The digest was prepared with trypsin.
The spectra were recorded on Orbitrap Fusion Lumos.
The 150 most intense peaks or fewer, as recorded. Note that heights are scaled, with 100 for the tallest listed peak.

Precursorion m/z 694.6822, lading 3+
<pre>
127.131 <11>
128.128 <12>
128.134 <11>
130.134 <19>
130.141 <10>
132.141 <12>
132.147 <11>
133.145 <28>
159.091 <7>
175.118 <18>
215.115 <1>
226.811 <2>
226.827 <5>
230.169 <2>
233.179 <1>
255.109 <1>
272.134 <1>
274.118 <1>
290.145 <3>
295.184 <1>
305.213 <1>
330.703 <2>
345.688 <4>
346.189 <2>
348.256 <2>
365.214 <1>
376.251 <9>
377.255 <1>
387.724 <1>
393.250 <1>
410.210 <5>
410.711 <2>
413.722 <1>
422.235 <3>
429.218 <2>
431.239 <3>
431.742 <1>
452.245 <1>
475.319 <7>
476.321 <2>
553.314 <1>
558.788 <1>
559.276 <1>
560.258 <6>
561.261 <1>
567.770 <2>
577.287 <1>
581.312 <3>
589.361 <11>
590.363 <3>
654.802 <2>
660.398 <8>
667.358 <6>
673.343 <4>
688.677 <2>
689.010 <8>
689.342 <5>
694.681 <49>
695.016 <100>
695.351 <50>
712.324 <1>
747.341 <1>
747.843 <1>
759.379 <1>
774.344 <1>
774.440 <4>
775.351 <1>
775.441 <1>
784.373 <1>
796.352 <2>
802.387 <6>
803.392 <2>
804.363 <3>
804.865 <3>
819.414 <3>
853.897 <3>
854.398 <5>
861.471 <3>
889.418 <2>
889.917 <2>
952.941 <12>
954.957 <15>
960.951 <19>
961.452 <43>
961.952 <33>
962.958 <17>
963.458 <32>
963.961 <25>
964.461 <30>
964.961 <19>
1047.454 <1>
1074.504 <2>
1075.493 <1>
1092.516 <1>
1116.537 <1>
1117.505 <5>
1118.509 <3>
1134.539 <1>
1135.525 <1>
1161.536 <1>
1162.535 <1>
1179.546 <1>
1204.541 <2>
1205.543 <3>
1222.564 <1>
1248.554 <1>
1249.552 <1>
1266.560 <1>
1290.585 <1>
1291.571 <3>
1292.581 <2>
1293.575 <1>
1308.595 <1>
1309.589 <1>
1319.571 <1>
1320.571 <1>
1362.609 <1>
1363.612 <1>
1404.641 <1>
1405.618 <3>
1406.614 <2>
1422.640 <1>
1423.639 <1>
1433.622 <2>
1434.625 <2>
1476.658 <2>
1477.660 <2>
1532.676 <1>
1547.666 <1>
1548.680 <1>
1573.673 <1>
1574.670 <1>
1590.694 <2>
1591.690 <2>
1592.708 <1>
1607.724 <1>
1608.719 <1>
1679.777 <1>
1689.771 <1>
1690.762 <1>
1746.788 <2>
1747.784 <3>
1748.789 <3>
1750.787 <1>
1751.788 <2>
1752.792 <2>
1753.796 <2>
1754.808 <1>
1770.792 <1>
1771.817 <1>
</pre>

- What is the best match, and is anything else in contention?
  [TMTpro]-AVNANSSWEEIMRDR, 0.99

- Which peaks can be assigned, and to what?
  {"127.131": "tag reporter", "128.128": "tag reporter", "128.134": "tag reporter", "130.134": "tag reporter", "130.141": "tag reporter", "132.141": "tag reporter", "132.147": "tag reporter", "133.145": "tag reporter", "159.091": "imm W", "175.118": "y1", "215.115": "y3-NH3++", "272.134": "y2-H2O", "274.118": "internal SW", "290.145": "y2", "305.213": "tag ion", "345.688": "y5++", "346.189": "y5++ 13C", "348.256": "a1", "376.251": "b1", "377.255": "b1 13C", "410.210": "y6++", "410.711": "y6++ 13C", "429.218": "y3-NH3", "475.319": "b2", "476.321": "b2 13C", "559.276": "y4-H2O", "560.258": "y4-NH3", "561.261": "y4-NH3 13C", "567.770": "y8++", "577.287": "y4", "589.361": "b3", "590.363": "b3 13C", "654.802": "y10++", "660.398": "b4", "673.343": "y5-NH3", "688.677": "prec-H2O+++", "689.010": "prec-NH3+++", "689.342": "prec-NH3+++ 13C", "694.681": "prec+++", "695.016": "prec+++ 13C", "695.351": "prec+++ 13C2", "747.341": "y12++", "747.843": "y12++ 13C", "774.440": "b5", "775.441": "b5 13C", "802.387": "y6-NH3", "803.392": "y6-NH3 13C", "804.363": "y13++", "804.865": "y13++ 13C", "819.414": "y6", "853.897": "y14++", "854.398": "y14++ 13C", "861.471": "b6", "1117.505": "y8-NH3", "1118.509": "y8-NH3 13C", "1134.539": "y8", "1204.541": "y9-NH3", "1205.543": "y9-NH3 13C", "1290.585": "y10-H2O", "1291.571": "y10-NH3", "1292.581": "y10-NH3 13C", "1293.575": "y10-NH3 13C2", "1308.595": "y10", "1309.589": "y10 13C", "1405.618": "y11-NH3", "1406.614": "y11-NH3 13C", "1422.640": "y11", "1423.639": "y11 13C", "1476.658": "y12-NH3", "1477.660": "y12-NH3 13C", "1590.694": "y13-NH3", "1591.690": "y13-NH3 13C", "1607.724": "y13", "1608.719": "y13 13C", "1689.771": "y14-NH3", "1690.762": "y14-NH3 13C"}